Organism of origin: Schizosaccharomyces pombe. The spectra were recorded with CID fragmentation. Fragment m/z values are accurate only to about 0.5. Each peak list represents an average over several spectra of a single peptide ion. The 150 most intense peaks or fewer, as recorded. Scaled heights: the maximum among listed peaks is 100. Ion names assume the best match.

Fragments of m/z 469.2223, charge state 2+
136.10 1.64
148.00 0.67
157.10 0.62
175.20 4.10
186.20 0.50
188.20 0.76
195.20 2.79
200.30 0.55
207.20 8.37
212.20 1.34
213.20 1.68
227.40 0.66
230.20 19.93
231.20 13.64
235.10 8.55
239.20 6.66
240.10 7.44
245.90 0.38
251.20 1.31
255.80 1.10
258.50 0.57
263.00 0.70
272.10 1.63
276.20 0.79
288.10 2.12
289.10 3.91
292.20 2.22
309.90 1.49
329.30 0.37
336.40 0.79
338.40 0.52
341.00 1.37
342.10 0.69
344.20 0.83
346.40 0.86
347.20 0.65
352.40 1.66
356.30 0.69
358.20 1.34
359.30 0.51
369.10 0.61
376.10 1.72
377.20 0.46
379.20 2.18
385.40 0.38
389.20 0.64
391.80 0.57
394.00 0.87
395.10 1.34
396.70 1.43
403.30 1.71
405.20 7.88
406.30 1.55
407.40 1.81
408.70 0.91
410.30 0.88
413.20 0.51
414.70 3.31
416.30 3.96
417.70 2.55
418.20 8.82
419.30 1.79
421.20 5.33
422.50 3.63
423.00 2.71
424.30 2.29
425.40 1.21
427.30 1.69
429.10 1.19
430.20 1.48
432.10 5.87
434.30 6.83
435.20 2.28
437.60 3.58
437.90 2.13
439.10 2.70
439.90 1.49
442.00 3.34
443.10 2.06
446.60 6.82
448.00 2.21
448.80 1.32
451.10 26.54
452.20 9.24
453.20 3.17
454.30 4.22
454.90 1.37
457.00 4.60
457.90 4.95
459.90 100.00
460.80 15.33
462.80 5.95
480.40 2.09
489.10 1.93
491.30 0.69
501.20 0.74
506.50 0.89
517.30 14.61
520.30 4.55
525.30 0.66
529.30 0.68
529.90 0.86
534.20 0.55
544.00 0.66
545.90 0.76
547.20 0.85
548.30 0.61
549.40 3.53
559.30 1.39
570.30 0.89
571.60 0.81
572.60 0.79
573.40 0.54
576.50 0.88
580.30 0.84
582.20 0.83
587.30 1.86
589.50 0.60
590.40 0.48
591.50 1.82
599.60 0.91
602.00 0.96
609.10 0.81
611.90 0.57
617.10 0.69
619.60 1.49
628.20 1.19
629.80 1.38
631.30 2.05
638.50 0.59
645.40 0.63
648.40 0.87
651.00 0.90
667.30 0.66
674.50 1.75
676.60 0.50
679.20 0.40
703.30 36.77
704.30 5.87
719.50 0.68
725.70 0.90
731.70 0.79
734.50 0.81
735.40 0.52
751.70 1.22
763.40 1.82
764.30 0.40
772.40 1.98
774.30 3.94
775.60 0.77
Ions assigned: [(175.20, "y1"), (289.10, "y2"), (418.20, "y3"), (517.30, "y4"), (703.30, "y6"), (774.30, "y7"), (235.10, "b2"), (292.20, "b3"), (421.20, "b4"), (520.30, "b5"), (631.30, "b6-H2O"), (207.20, "a2"), (459.90, "precursor-H2O^2"), (419.30, "y3 M+1"), (704.30, "y6 M+1")]
Peptide call: YAGEVENR
Assignment confidence: 0.99
Other contenders: none close
Formula: C39H60N12O15
Protein: Tip elongation protein 1 (tip1, P79065)
Residues: 20-27
Taxon: Schizosaccharomyces pombe